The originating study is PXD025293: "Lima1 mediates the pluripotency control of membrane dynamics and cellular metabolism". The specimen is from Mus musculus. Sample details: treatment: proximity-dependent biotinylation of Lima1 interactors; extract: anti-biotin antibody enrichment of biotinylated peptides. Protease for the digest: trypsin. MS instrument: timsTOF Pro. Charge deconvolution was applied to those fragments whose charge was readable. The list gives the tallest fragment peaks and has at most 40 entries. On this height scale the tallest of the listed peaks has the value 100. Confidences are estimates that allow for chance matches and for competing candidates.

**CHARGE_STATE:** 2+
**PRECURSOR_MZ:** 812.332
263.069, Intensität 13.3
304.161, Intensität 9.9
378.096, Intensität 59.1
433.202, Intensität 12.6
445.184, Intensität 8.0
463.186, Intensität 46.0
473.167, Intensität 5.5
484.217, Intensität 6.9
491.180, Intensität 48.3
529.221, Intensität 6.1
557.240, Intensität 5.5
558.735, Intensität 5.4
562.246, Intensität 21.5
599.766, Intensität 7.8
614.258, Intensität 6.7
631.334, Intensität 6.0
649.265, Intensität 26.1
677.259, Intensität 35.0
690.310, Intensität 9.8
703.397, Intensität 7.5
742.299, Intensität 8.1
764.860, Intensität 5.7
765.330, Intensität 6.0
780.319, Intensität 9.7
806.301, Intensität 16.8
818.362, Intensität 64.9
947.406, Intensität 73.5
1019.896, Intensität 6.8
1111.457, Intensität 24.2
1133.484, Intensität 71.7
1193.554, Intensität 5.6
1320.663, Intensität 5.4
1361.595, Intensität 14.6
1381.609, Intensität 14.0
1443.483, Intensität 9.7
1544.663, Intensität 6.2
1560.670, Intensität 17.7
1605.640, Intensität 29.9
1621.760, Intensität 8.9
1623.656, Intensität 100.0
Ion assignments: 1623.656: p; 947.406: y7; 1133.484: y8; 818.362: y6; 378.096: b3; 491.180: b4; 463.186: a4; 677.259: b5; 649.265: a5; 562.246: y4; 806.301: b6; 1361.595: y10; 263.069: b2; 433.202: y3; 304.161: y2; 690.310: y5; 742.299: b6-CH4SO; 473.167: b4-H2O; 558.735: y8-NH3²⁺
Putative IDs:
- DM[+15.9949]DLWEQQEEER | 99%
Formula: C66H98N18O28S; Theoretical neutral mass: 1622.6519 Da; Explained intensity: 76%; Cleavages seen: 9 of 11; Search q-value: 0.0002; Species: Mus musculus; Order not fixed by the main ion series: D1-M2, E11-R12